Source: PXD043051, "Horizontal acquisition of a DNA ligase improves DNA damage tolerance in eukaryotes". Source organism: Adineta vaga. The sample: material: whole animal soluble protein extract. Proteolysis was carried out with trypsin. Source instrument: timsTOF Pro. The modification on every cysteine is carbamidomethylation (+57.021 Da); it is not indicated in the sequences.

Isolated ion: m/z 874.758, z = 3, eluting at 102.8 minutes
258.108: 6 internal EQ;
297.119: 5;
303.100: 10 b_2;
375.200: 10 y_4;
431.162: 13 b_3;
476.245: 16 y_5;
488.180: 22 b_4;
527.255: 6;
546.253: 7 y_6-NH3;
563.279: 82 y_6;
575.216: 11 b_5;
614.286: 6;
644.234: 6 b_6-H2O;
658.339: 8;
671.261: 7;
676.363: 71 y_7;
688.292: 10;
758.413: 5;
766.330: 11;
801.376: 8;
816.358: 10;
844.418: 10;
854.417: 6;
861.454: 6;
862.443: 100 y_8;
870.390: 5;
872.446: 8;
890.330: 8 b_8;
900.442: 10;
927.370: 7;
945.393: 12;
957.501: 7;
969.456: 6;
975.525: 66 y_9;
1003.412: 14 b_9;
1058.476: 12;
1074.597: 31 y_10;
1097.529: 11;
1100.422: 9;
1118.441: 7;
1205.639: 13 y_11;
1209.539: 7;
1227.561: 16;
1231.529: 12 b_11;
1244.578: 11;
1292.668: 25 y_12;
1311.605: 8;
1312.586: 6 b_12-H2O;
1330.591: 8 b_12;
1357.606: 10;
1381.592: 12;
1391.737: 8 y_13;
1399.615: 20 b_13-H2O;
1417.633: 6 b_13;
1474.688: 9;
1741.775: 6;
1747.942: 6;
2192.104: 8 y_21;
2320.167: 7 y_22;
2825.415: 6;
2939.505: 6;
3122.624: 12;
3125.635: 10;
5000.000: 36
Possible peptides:
1. (+42.01)-MEQGSSNNLEVVSMVIWLSTGNGK: 0.99
Mods: acetylation on the N-terminus; Theoretical neutral mass: 2621.2465 Da; Intensity explained: 63%; From protein: Uncharacterized protein (IZO911_LOCUS11770, A0A813YZ45); Measured neutral mass: 2621.252 Da; Order not fixed by the main ion series: M1-E2, S6-N8, E10-V11, G21-K24